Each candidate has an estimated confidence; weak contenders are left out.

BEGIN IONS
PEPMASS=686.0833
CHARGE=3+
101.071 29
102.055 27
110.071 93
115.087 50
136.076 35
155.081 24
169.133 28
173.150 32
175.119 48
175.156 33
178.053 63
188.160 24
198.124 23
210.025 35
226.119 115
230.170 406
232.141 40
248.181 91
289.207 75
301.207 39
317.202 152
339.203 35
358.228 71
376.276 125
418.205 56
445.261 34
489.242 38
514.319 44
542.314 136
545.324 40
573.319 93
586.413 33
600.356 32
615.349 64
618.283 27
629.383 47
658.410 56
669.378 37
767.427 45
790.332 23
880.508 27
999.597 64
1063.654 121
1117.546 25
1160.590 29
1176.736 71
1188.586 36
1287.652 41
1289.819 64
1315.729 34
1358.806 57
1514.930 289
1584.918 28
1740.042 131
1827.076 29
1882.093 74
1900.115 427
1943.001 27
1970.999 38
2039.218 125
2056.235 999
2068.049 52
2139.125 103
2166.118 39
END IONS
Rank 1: [TMT6plex]-SPQPQLLSNK[TMT6plex]EK[TMT6plex]
Estimated confidence: 99%
Lower-ranked matches: none close
Molecular formula: C83[13C]12H161N20[15N]3O26
Mass error: -0.8 ppm
Explained intensity: 51%
Source protein: Leucine--tRNA ligase, mitochondrial (LARS2, Q15031)
Residues: 711-722
Precursor neutral mass: 2055.228 Da
Residues the ladder does not order: P2-Q3, P4-Q5, S8-E11
Peaks accounted for:
ion	m/z
Q immonium	101.071
E immonium	102.055
whole tag	230.170
a1+	289.207
b1+	317.202
PQL internal	339.203
y1+	376.276
a3+	514.319
b3+	542.314
b5+	767.427
b6+	880.508
y5+	1063.654
y6+	1176.736
y7+	1289.819
y9+	1514.930
y11+	1740.042
prec+	2056.235

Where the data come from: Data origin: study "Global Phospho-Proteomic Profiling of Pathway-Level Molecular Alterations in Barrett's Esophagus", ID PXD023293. Species of origin: Homo sapiens. Sample details: material: esophageal biopsy; multiplexed: Barrett's esophagus, paired adjacent normal and non-Barrett's control biopsies. The digest was prepared with trypsin. The mass spectrometer used for acquisition was Q Exactive HF-X. Peaks come from MaxQuant's processed lists, in which most multiply charged fragments are given as 1+.